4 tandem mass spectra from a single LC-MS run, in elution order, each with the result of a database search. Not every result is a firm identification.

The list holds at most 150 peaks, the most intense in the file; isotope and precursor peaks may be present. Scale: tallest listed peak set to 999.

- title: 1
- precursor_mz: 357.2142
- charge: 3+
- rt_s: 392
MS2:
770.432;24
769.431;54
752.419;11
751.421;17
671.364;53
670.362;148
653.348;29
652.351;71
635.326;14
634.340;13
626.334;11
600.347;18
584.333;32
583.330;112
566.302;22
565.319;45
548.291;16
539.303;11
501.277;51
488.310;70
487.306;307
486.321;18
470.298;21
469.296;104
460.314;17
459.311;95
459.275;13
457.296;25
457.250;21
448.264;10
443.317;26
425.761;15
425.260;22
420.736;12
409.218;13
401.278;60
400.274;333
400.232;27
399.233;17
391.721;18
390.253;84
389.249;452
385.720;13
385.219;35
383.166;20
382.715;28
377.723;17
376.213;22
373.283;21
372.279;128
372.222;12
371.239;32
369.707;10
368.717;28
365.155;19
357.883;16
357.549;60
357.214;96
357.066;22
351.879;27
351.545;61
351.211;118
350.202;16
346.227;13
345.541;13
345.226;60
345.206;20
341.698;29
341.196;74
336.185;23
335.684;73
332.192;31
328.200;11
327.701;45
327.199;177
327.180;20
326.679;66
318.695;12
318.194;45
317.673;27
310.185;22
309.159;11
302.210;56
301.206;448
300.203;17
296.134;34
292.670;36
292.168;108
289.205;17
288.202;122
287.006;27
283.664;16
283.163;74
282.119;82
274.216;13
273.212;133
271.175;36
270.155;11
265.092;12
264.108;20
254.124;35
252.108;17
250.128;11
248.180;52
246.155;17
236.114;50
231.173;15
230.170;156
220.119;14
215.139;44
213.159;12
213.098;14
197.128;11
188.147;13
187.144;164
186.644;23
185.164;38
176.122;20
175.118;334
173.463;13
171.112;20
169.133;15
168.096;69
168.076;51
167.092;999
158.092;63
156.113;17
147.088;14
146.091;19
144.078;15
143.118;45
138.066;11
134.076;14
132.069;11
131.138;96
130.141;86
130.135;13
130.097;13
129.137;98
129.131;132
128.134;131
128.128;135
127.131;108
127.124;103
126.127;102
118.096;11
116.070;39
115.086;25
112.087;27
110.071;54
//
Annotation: 110.071 imm(H), 112.087 imm(R-NH3), 126.127 reporter, 127.124 reporter, 127.131 reporter, 128.128 reporter, 128.134 reporter, 129.131 reporter, 129.137 reporter, 130.135 reporter, 130.141 reporter, 131.138 reporter, 158.092 y1-NH3, 175.118 y1, 176.122 y1 isotope, 187.144 int(TI-CO), 188.147 int(TI-CO) isotope, 197.128 int(TI-H2O), 215.139 int(TI), 230.170 whole tag, 231.173 whole tag isotope, 254.124 int(SH(+57.02)-CO), 264.108 int(SH(+57.02)-H2O), 271.175 y2-NH3, 273.212 a1, 274.216 a1 isotope, 282.119 int(SH(+57.02)), 283.163 y4-H2O++, 283.664 y4-H2O++ isotope, 288.202 y2, 289.205 y2 isotope, 292.168 y4++, 292.670 y4++ isotope, 296.134 int(H(+57.02)T), 301.206 b1, 302.210 b1 isotope, 326.679 y5-H2O++, 327.180 y5-H2O++ isotope, 332.192 b4-H2O++, 335.684 y5++, 336.185 y5++ isotope, 341.196 b4++, 341.698 b4++ isotope, 351.211 precursor-H2O+++, 351.545 precursor-H2O+++ isotope, 351.879 precursor-H2O+++ 2nd isotope, 357.214 precursor+++, 357.549 precursor+++ isotope, 357.883 precursor+++ 2nd isotope, 365.155 int(SH(+57.02)T-H2O), 371.239 y3-H2O, 372.222 y3-NH3, 372.279 a2, 373.283 a2 isotope, 376.213 y6-H2O++, 382.715 b5-H2O++, 383.166 int(SH(+57.02)T), 385.219 y6++, 385.720 y6++ isotope, 389.249 y3, 390.253 y3 isotope, 391.721 b5++, 400.274 b2, 401.278 b2 isotope, 409.218 int(H(+57.02)TI), 448.264 b6++, 459.311 a3, 460.314 a3 isotope, 469.296 b3-H2O, 470.298 b3-H2O isotope, 487.306 b3, 488.310 b3 isotope, 565.319 y4-H2O, 566.302 y4-NH3, 583.330 y4, 584.333 y4 isotope, 652.351 y5-H2O, 653.348 y5-H2O isotope, 670.362 y5, 671.364 y5 isotope, 751.421 y6-H2O, 752.419 y6-H2O isotope, 769.431 y6, 770.432 y6 isotope
First choice: (+229.16)-AVSH(+57.02)TIR, 90%

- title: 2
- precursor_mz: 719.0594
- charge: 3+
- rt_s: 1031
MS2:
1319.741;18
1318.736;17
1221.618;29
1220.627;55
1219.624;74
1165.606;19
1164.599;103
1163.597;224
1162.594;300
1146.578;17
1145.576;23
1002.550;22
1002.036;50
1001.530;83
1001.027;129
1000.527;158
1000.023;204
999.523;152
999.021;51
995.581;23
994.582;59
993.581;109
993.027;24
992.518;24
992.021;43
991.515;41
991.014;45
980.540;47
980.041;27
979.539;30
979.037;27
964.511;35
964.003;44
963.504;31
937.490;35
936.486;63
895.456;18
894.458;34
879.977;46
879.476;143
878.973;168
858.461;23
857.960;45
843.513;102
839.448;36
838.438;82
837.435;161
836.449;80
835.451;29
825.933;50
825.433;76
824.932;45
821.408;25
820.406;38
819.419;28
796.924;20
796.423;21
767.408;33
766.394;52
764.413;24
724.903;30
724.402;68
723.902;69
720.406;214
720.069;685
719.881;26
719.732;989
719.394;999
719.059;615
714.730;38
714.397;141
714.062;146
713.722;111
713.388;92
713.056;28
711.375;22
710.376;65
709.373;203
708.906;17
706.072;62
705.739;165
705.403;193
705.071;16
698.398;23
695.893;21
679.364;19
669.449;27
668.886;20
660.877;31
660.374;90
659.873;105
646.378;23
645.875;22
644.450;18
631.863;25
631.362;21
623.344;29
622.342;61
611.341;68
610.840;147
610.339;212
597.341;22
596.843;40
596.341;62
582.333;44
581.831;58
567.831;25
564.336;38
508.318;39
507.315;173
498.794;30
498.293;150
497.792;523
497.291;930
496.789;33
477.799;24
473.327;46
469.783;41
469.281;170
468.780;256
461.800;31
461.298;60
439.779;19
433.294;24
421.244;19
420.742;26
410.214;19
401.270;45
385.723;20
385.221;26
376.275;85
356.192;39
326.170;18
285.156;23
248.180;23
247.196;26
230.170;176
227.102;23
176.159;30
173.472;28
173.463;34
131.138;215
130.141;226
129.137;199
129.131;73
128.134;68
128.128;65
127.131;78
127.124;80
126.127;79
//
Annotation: 126.127 reporter, 127.124 reporter, 127.131 reporter, 128.128 reporter, 128.134 reporter, 129.131 reporter, 129.137 reporter, 130.141 reporter, 131.138 reporter, 227.102 int(PE), 230.170 whole tag, 326.170 int(PEV), 376.275 y1, 410.214 y5-H2O++, 497.291 b4++, 497.792 b4++ isotope, 498.293 b4++ 2nd isotope, 498.794 b4++ 3rd isotope, 507.315 y2, 508.318 y2 isotope, 610.339 b6++, 610.840 b6++ isotope, 611.341 b6++ 2nd isotope, 622.342 y3, 623.344 y3 isotope, 659.873 b7++, 660.374 b7++ isotope, 660.877 b7++ 2nd isotope, 709.373 y4, 710.376 y4 isotope, 711.375 y4 2nd isotope, 713.056 precursor-H2O+++, 713.388 precursor-NH3+++, 713.722 precursor-NH3+++ isotope, 714.062 precursor-NH3+++ 2nd isotope, 714.397 precursor-NH3+++ 3rd isotope, 719.059 precursor+++, 719.394 precursor+++ isotope, 719.732 precursor+++ 2nd isotope, 720.069 precursor+++ 3rd isotope, 723.902 b8++, 724.402 b8++ isotope, 724.903 b8++ 2nd isotope, 819.419 y5-H2O, 820.406 y5-NH3, 821.408 y5-NH3 isotope, 824.932 b10++, 825.433 b10++ isotope, 825.933 b10++ 2nd isotope, 837.435 y5, 838.438 y5 isotope, 839.448 y5 2nd isotope, 993.581 b4, 994.582 b4 isotope, 995.581 b4 2nd isotope, 1145.576 y8-NH3, 1146.578 y8-NH3 isotope, 1162.594 y8, 1163.597 y8 isotope, 1164.599 y8 2nd isotope, 1165.606 y8 3rd isotope, 1318.736 b7, 1319.741 b7 isotope
First choice: (+229.16)-K(+229.16)FSD(+57.02)PEVQSDMK(+229.16), 55%

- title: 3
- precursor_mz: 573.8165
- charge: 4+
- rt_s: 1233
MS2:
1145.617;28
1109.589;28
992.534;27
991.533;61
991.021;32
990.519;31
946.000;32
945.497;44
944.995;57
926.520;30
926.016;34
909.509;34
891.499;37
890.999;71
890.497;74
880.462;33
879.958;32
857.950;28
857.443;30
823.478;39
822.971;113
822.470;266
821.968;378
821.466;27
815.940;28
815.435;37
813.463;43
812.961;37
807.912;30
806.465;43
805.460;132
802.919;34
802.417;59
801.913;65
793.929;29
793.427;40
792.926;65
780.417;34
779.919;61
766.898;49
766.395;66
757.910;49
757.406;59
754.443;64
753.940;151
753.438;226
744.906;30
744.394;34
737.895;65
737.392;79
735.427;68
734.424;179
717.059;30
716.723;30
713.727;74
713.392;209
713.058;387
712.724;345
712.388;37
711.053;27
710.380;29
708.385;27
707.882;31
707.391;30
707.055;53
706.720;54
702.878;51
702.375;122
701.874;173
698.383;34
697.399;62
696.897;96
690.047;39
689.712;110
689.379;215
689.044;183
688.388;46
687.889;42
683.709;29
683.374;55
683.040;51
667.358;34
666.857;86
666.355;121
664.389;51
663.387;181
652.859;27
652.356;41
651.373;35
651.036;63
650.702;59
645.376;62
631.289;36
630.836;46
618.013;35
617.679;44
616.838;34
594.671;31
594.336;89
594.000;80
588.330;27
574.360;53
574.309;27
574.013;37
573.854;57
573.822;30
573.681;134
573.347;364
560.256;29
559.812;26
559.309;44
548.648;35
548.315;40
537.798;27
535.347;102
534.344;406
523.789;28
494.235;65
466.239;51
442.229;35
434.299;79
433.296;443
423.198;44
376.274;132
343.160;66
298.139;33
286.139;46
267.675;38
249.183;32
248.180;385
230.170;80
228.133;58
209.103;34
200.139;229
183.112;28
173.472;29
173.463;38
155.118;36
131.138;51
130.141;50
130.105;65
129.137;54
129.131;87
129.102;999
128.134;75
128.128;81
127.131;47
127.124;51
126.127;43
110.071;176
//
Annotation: 110.071 imm(H), 126.127 reporter, 127.124 reporter, 127.131 reporter, 128.128 reporter, 128.134 reporter, 129.131 reporter, 129.137 reporter, 130.141 reporter, 131.138 reporter, 230.170 whole tag, 267.675 y3++, 286.139 int(ADV), 376.274 y1, 433.296 y2, 434.299 y2 isotope, 534.344 y3, 535.347 y3 isotope, 645.376 y4-H2O, 663.387 y4, 664.389 y4 isotope, 698.383 y11-H2O++, 734.424 y5, 735.427 y5 isotope, 744.394 b11++, 779.919 b12++, 780.417 b12++ isotope, 805.460 y6, 806.465 y6 isotope, 815.435 b13++, 815.940 b13++ isotope, 879.958 b14++, 880.462 b14++ isotope, 991.533 y7, 992.534 y7 isotope, 1145.617 y9-H2O
First choice: (+229.16)-VADVAH(+57.02)HITAWAAETGK(+229.16), 35%; or (+229.16)-VADVAHH(+57.02)ITAWAAETGK(+229.16), 35%; or (+229.16)-VAD(+57.02)VAHHITAWAAETGK(+229.16), 5%

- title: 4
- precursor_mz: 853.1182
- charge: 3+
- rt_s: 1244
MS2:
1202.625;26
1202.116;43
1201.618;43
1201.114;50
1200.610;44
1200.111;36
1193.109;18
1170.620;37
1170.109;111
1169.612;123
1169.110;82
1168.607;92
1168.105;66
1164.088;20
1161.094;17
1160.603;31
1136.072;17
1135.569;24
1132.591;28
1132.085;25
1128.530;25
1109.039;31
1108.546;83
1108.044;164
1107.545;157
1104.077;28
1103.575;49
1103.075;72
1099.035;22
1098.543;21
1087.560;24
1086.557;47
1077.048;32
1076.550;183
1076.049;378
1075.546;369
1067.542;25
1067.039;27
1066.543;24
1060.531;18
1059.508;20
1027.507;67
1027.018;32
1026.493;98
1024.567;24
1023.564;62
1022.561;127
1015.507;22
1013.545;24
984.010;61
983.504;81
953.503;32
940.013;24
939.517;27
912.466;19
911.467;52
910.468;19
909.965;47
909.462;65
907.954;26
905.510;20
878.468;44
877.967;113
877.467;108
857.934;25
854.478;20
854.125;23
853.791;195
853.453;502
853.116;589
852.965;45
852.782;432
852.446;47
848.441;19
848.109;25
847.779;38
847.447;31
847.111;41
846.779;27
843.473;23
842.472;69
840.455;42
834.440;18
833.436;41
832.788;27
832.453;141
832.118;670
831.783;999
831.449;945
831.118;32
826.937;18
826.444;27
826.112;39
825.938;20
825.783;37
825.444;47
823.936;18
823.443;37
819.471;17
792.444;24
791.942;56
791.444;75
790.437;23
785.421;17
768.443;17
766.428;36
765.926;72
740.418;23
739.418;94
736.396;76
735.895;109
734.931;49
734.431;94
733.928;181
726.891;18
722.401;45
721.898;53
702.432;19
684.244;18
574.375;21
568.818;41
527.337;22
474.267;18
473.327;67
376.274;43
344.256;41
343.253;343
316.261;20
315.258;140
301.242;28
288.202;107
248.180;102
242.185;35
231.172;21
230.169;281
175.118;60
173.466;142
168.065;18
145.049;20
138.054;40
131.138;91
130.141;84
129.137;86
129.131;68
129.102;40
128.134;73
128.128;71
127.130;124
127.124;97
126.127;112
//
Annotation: 126.127 reporter, 127.124 reporter, 127.130 reporter, 128.128 reporter, 128.134 reporter, 129.131 reporter, 129.137 reporter, 130.141 reporter, 131.138 reporter, 175.118 y1, 230.169 whole tag, 231.172 whole tag isotope, 288.202 y2, 315.258 a1, 316.261 a1 isotope, 343.253 b1, 344.256 b1 isotope, 474.267 y4, 527.337 b3, 726.891 b10-H2O++, 733.928 y12-CH4SO++, 734.431 y12-CH4SO++ isotope, 734.931 y12-CH4SO++ 2nd isotope, 735.895 b10++, 736.396 b10++ isotope, 739.418 b5, 740.418 b5 isotope, 765.926 y12++, 766.428 y12++ isotope, 791.444 y13-CH4SO++, 791.942 y13-CH4SO++ isotope, 792.444 y13-CH4SO++ 2nd isotope, 823.443 y13++, 825.444 y8-NH3, 831.449 precursor-CH4SO+++, 831.783 precursor-CH4SO+++ isotope, 832.118 precursor-CH4SO+++ 2nd isotope, 832.453 precursor-CH4SO+++ 3rd isotope, 842.472 y8, 843.473 y8 isotope, 846.779 precursor-H2O+++, 847.111 precursor-H2O+++ isotope, 847.447 precursor-H2O+++ 2nd isotope, 847.779 precursor-H2O+++ 3rd isotope, 852.782 precursor+++, 853.116 precursor+++ isotope, 853.453 precursor+++ 2nd isotope, 853.791 precursor+++ 3rd isotope, 857.934 b12++, 877.467 y15-CH4SO++, 877.967 y15-CH4SO++ isotope, 878.468 y15-CH4SO++ 2nd isotope, 909.462 y15++, 909.965 y15++ isotope, 910.468 y15++ 2nd isotope, 911.467 b7, 912.466 b7 isotope, 983.504 y17-CH4SO++, 984.010 y17-CH4SO++ isotope, 1015.507 y17++, 1022.561 y10-CH4SO, 1023.564 y10-CH4SO isotope, 1024.567 y10-CH4SO 2nd isotope, 1026.493 b8, 1075.546 y19-CH4SO++, 1076.049 y19-CH4SO++ isotope, 1076.550 y19-CH4SO++ 2nd isotope, 1077.048 y19-CH4SO++ 3rd isotope, 1086.557 y10, 1087.560 y10 isotope, 1098.543 y19-H2O++, 1107.545 y19++, 1108.044 y19++ isotope, 1108.546 y19++ 2nd isotope, 1109.039 y19++ 3rd isotope
First choice: (+229.16)-LPSPDGDDSK(+229.16)PM(+15.99)PSAIGELR with an M+1 precursor, 99%

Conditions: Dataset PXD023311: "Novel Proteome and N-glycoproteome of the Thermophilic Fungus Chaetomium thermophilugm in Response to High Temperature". Sample organism: Thermochaetoides thermophila. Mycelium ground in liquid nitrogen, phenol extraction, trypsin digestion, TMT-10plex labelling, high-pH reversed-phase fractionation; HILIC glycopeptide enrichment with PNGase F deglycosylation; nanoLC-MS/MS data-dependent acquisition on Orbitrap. The sample: strain: CGMCC 3.17990; material: mycelium; medium: CCM medium; time: 3 days growth; temperature: 30, 50 and 55 °C mixed in one TMT set; fraction: 14. Proteins were proteolysed with trypsin. Mass spectrometer Q Exactive Plus, fragmentation HCD.